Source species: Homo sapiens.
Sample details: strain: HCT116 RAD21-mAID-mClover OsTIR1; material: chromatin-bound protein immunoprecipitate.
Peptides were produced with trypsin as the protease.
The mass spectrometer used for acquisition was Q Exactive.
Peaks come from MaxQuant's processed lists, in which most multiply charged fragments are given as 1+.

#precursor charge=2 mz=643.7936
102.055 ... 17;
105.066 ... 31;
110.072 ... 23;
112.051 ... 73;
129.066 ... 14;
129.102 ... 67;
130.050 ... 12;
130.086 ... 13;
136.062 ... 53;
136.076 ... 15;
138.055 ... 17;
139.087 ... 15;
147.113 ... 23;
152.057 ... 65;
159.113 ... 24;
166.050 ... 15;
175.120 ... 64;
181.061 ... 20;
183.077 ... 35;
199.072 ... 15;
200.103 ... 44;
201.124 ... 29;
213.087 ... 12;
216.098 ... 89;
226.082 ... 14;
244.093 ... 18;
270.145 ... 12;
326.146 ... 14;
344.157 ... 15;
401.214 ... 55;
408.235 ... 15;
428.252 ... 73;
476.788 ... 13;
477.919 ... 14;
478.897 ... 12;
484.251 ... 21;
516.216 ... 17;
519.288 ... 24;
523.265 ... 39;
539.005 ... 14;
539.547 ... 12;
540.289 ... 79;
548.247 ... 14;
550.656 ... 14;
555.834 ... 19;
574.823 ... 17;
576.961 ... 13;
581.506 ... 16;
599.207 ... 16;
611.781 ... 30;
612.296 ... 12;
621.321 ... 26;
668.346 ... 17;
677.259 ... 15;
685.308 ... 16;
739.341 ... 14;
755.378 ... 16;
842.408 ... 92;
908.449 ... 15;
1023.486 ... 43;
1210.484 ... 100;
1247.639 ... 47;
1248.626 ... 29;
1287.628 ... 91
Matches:
1. AQDSSLHM[Oxidation]PER (confidence 0.90)
Mods: oxidation on M8
Backbone bonds with an ion: 5 of 10
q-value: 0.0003
Protein match: Myb-binding protein 1A (MYBBP1A, Q9BQG0)
Neutral mass: 1285.573 Da
Fragment annotation: 102.055 -> immonium E, 110.072 -> immonium H, 175.120 -> y1, 183.077 -> b2-NH3, 200.103 -> b2, 401.214 -> y3, 484.251 -> y4-CH4SO, 548.247 -> y4, 685.308 -> y5, 739.341 -> b7, 1023.486 -> y9-CH4SO